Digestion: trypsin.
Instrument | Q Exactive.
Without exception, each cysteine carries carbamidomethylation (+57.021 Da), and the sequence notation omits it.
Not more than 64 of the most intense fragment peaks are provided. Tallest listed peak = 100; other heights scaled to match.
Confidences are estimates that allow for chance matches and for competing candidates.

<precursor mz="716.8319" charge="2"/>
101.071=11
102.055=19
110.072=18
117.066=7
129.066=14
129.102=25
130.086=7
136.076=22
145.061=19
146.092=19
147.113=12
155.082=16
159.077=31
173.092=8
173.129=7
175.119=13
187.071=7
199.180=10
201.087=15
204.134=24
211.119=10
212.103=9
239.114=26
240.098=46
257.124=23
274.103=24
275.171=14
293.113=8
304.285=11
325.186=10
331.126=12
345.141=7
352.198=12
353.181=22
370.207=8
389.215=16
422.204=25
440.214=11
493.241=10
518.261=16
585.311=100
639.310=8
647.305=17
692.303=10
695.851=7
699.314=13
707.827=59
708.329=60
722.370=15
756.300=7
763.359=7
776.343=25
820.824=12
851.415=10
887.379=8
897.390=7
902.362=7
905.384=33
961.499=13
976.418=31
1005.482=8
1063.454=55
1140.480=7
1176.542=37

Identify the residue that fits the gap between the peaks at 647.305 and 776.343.
The distance between the peaks is 129.038, which fits the residue mass of glutamate (E), 129.043.

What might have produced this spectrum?
- QQLSAEEEENAGK 99%

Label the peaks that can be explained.
708.329,precursor-H2O++ iso1
707.827,precursor-H2O++
1063.454,y(10)
240.098,b(2)-NH3
1176.542,y(11)
905.384,y(8)
976.418,y(9)
159.077,internal SA
239.114,b(2)-H2O
129.102,y(1)-H2O
776.343,y(7)
204.134,y(2)
257.124,b(2)
353.181,b(3)-NH3
102.055,imm. E
647.305,y(6)
389.215,y(4)
518.261,y(5)
201.087,internal AE
275.171,y(3)
129.066,internal AG
147.113,y(1)
352.198,b(3)-H2O
440.214,b(4)-NH3
101.071,a(1)
887.379,y(8)-H2O
173.092,internal AE-CO
639.310,b(6)-H2O
370.207,b(3)
1140.480,b(10)-H2O
897.390,b(8)-H2O
130.086,y(1)-NH3